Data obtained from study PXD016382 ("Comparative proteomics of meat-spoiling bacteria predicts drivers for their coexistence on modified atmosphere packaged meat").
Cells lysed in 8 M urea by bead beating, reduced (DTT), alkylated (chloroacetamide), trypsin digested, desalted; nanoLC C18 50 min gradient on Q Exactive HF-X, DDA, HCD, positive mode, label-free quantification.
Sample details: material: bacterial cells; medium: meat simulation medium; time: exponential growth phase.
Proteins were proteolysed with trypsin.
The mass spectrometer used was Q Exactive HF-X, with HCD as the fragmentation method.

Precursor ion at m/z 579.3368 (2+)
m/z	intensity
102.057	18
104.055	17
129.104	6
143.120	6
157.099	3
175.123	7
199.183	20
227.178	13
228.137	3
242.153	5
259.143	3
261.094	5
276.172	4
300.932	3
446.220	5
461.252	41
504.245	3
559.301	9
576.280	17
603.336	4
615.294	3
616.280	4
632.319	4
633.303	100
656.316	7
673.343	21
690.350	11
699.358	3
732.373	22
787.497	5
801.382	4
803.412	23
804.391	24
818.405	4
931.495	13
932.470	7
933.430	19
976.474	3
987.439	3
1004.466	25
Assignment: IILQSVDANGK
Chance of being right: 0.90
Mods: none | Calculated mass: 1156.6452 Da | Cleavages seen: 4 of 10 | Neutral mass: 1156.659 Da
Peak labels: 504.25 [y5], 690.35 [y7], 818.41 [y8], 931.50 [y9], 227.18 [b2], 129.10 [y1-H2O], 801.38 [y8-NH3], 199.18 [a2]